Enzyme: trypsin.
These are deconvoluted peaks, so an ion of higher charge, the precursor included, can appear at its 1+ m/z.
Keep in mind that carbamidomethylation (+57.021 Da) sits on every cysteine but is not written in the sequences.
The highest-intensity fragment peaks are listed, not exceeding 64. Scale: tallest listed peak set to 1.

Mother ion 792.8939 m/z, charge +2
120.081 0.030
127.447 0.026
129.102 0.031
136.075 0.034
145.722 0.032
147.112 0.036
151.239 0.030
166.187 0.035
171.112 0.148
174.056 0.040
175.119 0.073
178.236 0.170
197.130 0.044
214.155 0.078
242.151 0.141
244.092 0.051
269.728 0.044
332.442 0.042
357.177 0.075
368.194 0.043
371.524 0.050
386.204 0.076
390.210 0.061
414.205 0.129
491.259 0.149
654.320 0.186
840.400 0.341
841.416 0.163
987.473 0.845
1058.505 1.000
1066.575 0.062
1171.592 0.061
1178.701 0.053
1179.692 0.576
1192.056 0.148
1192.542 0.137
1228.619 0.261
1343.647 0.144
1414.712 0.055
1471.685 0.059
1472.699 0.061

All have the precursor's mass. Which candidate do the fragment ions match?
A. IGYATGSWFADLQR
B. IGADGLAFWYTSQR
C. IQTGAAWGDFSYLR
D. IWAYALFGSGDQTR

Selected: B, IGADGLAFWYTSQR. Matched b and y ions by option: 3 for A, 15 for B, 4 for C and 2 for D.

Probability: 0.99
Ions assigned: [(175.119, "y(1)"), (390.210, "y(3)"), (491.259, "y(4)"), (654.320, "y(5)"), (840.400, "y(6)"), (987.473, "y(7)"), (1058.505, "y(8)"), (1171.592, "y(9)"), (1228.619, "y(10)"), (1343.647, "y(11)"), (1471.685, "y(13)"), (171.112, "b(2)"), (242.151, "b(3)"), (357.177, "b(4)"), (414.205, "b(5)"), (214.155, "a(3)"), (386.204, "a(5)"), (244.092, "internal GAD"), (120.081, "F immonium"), (136.075, "Y immonium"), (1472.699, "y(13) isotope")]